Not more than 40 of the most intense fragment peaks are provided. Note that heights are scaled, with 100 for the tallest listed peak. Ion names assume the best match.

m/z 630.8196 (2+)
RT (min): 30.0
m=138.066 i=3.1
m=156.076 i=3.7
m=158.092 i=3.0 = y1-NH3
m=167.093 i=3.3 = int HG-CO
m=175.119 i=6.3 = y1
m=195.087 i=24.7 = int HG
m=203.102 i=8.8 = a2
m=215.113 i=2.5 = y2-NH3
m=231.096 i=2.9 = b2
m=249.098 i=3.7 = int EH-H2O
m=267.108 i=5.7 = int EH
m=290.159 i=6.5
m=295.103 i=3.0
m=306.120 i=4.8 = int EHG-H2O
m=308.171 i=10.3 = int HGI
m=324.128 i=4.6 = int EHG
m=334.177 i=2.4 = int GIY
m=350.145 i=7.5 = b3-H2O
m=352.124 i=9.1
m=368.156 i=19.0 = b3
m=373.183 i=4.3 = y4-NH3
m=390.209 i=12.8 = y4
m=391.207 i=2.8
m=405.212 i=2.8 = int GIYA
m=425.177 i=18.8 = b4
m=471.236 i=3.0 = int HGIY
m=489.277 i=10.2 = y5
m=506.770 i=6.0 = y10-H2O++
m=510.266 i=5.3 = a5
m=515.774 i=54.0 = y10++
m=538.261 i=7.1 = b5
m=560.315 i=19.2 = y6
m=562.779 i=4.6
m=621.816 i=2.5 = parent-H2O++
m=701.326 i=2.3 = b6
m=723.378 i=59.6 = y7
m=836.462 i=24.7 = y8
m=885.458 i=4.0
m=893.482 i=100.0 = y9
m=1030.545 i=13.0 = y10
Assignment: TEHGIYAVGTGR
Estimated confidence: secure, 99%
Modified residues: none; Molecular formula: C54H85N17O18; Theoretical neutral mass: 1259.6258 Da; Mass error: -1.0 ppm; Intensity explained: 93%; Protein match: Aminotransferase (tyrB, Q1LPM2); Position in protein: 365-376; Species: Cupriavidus metallidurans; Precursor neutral mass: 1259.625 Da; Order not fixed by the main ion series: T1-E2, G9-G11

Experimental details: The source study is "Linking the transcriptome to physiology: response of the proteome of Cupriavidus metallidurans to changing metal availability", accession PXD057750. Sample from Cupriavidus metallidurans CH34. The sample: medium: Tris-buffered mineral salt medium with sodium gluconate. Protein cleavage by trypsin. Spectra from Orbitrap Exploris 480, fragmentation method HCD.